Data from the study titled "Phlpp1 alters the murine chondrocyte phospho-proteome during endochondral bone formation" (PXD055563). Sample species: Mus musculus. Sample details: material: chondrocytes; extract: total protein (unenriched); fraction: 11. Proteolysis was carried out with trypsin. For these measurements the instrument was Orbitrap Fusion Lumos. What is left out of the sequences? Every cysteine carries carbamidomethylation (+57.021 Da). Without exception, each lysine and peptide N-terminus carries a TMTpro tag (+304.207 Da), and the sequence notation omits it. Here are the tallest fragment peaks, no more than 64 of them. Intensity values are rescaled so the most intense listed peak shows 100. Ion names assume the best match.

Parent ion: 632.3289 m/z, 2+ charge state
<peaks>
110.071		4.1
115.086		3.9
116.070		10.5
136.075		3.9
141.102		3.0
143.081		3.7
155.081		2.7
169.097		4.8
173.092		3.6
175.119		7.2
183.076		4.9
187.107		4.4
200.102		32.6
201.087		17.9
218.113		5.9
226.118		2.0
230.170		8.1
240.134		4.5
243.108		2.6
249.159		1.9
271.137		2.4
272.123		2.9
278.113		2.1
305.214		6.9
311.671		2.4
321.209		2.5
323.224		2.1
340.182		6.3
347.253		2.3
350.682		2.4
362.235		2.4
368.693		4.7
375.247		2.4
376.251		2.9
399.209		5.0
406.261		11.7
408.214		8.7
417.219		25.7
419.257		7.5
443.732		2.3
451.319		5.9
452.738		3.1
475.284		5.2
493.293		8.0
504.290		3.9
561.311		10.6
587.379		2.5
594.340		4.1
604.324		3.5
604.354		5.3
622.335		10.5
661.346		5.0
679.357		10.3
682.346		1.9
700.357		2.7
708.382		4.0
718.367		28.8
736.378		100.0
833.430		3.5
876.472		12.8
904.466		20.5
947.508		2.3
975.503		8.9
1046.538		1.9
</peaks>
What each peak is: 218.113 [y2 +QA], 406.261 [b1 +T], 493.293 [b2 +S], 622.335 [b3 +E], 679.357 [b4 +G], 736.378 [b5 +G], 833.430 [b6 +P], 904.466 [b7 +A], 975.503 [b8 +A], 1046.538 [b9 +A], 200.102 [y2-H2O], 201.087 [y2-NH3], 271.137 [y3-H2O], 272.123 [y3-NH3], 475.284 [b2-H2O], 604.324 [b3-H2O], 661.346 [b4-H2O], 718.367 [b5-H2O], 594.340 [a3], 708.382 [a5], 876.472 [a7], 947.508 [a8], 115.086 [int(AA-CO)], 141.102 [int(PA-CO)], 143.081 [int(AA)], 155.081 [int(GP)], 169.097 [int(PA)], 226.118 [int(GPA)], 240.134 [int(PAA)], 305.214 [cleaved tag]
Peptide call: TSEGGPAAAQA (prob. 0.99)
Modifications: only the fixed ones
Formula: C46[13C]7H87N13[15N]2O20
Monoisotopic mass: 1262.6427 Da
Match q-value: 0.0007
Observed mass: 1262.643 Da